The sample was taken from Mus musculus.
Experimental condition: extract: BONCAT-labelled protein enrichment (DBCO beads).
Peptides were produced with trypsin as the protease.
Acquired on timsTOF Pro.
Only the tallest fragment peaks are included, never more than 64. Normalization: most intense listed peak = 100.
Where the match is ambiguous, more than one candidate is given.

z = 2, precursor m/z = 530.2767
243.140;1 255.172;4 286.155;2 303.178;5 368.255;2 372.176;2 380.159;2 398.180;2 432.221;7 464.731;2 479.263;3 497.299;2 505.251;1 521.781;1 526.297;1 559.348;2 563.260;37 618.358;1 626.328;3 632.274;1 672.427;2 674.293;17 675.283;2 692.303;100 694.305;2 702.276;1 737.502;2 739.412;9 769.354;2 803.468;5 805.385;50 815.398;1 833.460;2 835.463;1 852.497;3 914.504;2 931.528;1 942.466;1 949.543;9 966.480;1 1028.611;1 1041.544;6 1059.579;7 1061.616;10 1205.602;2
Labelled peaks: 303.178 y2; 432.221 y3; 563.260 y4; 692.303 y5; 805.385 y6; 255.172 b2; 368.255 b3; 497.299 b4; 286.155 y2-17; 674.293 y5-18; 675.283 y5-17
Plausible peptides:
- [+27.9949]-LLIEMEQR	85%
Monoisotopic mass: 1058.5430 Da
Mass error: -3.9 ppm
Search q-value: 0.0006
Protein match: Creatine kinase B-type (Ckb, Q04447)
Taxon: Mus musculus